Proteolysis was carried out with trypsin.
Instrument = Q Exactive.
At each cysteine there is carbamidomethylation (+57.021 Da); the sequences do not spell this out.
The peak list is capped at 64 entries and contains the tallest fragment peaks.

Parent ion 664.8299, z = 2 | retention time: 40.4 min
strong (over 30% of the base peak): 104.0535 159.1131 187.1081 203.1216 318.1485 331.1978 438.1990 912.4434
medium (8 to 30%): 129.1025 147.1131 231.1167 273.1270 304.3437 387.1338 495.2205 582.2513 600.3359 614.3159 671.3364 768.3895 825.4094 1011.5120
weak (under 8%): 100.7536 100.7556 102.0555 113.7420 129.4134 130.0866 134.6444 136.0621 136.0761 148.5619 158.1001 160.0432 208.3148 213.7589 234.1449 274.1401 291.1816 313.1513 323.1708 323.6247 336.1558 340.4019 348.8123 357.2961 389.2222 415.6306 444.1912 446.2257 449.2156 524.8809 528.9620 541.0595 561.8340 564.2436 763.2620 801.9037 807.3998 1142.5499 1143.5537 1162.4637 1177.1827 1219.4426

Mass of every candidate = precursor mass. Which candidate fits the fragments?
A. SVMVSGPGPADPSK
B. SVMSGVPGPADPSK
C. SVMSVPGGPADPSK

Which one? A, SVMVSGPGPADPSK. The b and y ions that match come to 13 for A, 11 for B and 11 for C.

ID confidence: almost certain
Peak annotations: [(147.11, "y1"), (234.14, "y2"), (331.20, "y3"), (446.23, "y4"), (614.32, "y6"), (671.34, "y7"), (768.39, "y8"), (825.41, "y9"), (912.44, "y10"), (1011.51, "y11"), (1142.55, "y12"), (187.11, "b2"), (318.15, "b3"), (129.10, "y1-H2O"), (130.09, "y1-NH3"), (807.40, "y9-H2O"), (159.11, "a2"), (203.12, "internal VM-CO"), (231.12, "internal VM"), (323.17, "internal PGPA"), (438.20, "internal PGPAD"), (104.05, "imm M")]